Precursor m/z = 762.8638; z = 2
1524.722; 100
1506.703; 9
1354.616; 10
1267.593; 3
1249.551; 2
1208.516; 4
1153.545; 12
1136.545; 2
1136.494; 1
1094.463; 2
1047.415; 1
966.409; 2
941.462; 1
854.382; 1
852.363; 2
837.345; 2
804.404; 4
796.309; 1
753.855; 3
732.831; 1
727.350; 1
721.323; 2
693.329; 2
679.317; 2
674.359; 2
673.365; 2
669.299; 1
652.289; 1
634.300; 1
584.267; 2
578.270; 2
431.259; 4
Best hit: AVSNPDHMNQNLGK - secure
Formula: C62H101N21O22S; Calculated mass: 1523.7151 Da; Precursor mass error: -1.3 ppm; Bond coverage: 10 of 13; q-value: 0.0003; From protein: Large ribosomal subunit protein uL2 (rplB, B8H4D7); Position in protein: 194-207; Taxon: Caulobacter vibrioides; Precursor neutral mass: 1523.713 Da; Termini: one end was not made by the enzyme; Order taken from the database: P5-D6, L12-K14
Labelled peaks: 1524.722 (prec); 1153.545 (y10); 1354.616 (y12); 1208.516 (b11); 804.404 (y7); 431.259 (y4); 753.855 (prec-H2O++); 1267.593 (y11); 1094.463 (b10); 693.329 (a7); 721.323 (b7); 584.267 (b6); 966.409 (b9); 852.363 (b8); 673.365 (y6); 1249.551 (y11-H2O); 652.289 (b12-H2O++); 941.462 (y8); 1136.494 (y10-NH3); 727.350 (y13++); 634.300 (y11++); 669.299 (y12-NH3++)

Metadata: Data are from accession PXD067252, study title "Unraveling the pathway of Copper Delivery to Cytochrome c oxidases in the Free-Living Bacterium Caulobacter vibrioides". Species sampled: Caulobacter vibrioides NA1000. Sample details: strain: NA1000; material: whole cells. Proteins were proteolysed with trypsin. Source instrument: timsTOF Pro.